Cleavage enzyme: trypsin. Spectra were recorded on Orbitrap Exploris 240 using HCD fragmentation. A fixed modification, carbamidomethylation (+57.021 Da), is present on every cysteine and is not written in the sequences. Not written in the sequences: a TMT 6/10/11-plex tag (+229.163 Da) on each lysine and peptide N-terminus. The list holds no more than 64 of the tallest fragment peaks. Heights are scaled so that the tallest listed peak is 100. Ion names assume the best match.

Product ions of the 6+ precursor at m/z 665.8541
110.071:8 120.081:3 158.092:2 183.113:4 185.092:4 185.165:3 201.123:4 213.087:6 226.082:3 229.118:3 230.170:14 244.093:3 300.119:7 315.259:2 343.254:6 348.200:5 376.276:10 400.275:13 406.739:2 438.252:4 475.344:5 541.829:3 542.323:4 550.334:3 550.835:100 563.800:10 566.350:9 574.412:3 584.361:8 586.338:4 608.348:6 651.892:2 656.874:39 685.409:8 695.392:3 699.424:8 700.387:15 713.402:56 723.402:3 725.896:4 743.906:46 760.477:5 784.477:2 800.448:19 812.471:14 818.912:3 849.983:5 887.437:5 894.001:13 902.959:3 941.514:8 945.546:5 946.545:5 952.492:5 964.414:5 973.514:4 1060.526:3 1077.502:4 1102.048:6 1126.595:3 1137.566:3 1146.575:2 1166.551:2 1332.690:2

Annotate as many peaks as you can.
376.276 y1; 475.344 y2; 574.412 y3; 760.477 y5; 550.835 y8²⁺; 608.348 y9²⁺; 656.874 y10²⁺; 438.252 y10³⁺; 700.387 y11²⁺; 743.906 y12²⁺; 800.448 y13²⁺; 849.983 y14²⁺; 343.254 b1; 400.275 b2; 584.361 b4; 713.402 b5; 812.471 b6; 941.514 b7; 1126.595 b9; 818.912 b13²⁺; 902.959 b15²⁺; 952.492 b16²⁺; 1060.526 b18²⁺; 1146.575 b20²⁺; 541.829 y8-H2O²⁺; 542.323 y8-NH3²⁺; 566.350 b4-H2O; 695.392 b5-H2O; 1102.048 b19-H2O²⁺; 1137.566 b20-H2O²⁺; 315.259 a1; 685.409 a5; 784.477 a6; 183.113 IS-H2O internal; 185.092 PS internal; 201.123 IS internal; 213.087 PD internal; 226.082 EN-H2O internal; 229.118 EV internal; 244.093 EN internal; 300.119 SPD internal; 110.071 immonium H; 230.170 tag ion

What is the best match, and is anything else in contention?
IGPSEVENALMEHPAVSETAVISSPDPSRGEVVK (99%)

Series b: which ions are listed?
b1, b2, b4, b5, b6, b7, b9, b13, b15, b16, b18 and b20.

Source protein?
Acyl-coenzyme A synthetase ACSM2, mitochondrial (Acsm2, Q8K0L3), residues 474 to 507.